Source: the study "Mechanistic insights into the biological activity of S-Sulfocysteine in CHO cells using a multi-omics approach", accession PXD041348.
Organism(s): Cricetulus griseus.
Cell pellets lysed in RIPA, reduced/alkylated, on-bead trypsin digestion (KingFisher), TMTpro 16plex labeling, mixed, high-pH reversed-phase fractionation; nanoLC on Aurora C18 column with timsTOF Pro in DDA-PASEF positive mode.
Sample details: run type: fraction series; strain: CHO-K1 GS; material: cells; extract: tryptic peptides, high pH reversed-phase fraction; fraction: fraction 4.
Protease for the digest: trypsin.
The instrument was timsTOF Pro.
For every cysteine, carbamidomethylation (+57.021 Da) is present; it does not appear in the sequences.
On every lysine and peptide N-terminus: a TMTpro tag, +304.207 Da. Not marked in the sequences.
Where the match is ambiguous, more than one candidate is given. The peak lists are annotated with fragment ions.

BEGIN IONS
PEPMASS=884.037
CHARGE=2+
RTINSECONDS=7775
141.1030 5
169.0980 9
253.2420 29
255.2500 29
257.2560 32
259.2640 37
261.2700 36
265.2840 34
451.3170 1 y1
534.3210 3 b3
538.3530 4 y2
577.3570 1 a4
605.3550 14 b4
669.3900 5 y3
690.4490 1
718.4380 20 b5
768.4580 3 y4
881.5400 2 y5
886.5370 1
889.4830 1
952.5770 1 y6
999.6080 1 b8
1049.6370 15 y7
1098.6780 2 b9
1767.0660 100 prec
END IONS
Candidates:
1) AASALPALVMSK	99%
Chemical formula: C67[13C]14H141N15[15N]4O21S; Bond coverage: 9 of 11; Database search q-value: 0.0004; Measured neutral mass: 1766.059 Da